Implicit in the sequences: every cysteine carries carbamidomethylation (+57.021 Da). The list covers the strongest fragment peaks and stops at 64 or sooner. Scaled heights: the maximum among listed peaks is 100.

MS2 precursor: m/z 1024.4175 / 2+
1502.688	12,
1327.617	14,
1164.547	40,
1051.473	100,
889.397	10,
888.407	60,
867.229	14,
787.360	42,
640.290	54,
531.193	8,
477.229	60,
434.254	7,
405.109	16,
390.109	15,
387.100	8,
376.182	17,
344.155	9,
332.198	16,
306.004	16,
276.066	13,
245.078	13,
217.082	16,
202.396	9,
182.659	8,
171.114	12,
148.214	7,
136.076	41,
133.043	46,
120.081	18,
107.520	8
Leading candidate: DECDNSYIYTFYTNDK
Reliability: very high
Elemental formula: C89H122N20O34S | Calculated monoisotopic mass: 2046.8153 Da | Share of listed intensity explained: 81% | Backbone bonds with an ion: 10 of 15 | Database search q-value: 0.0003 | Protein: Uncharacterized protein (CD630_08070, Q18A06)
Explained peaks:
1502.688	12 <?>,
1327.617	14 <y10>,
1164.547	40 <y9>,
1051.473	100 <y8>,
889.397	10 <?>,
888.407	60 <y7>,
867.229	14 <?>,
787.360	42 <y6>,
640.290	54 <y5>,
531.193	8 <?>,
477.229	60 <y4>,
434.254	7 <?>,
405.109	16 <b3>,
390.109	15 <internal-CDN>,
387.100	8 <b3-H2O>,
376.182	17 <y3>,
344.155	9 <?>,
332.198	16 <?>,
306.004	16 <?>,
276.066	13 <internal-CD>,
245.078	13 <b2>,
217.082	16 <a2>,
202.396	9 <?>,
182.659	8 <?>,
171.114	12 <?>,
148.214	7 <?>,
136.076	41 <immonium Y>,
133.043	46 <immonium C(cam)>,
120.081	18 <immonium F>,
107.520	8 <?>

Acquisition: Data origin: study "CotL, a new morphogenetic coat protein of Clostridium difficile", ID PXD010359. Source organism: Clostridioides difficile 630. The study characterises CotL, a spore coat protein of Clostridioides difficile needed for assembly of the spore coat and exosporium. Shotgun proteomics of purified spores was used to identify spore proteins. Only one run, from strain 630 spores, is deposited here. Sample conditions: strain: 630; material: spores; extract: total spore proteins, urea 8 M. The proteins had been digested by trypsin. Acquired on Q Exactive HF with HCD.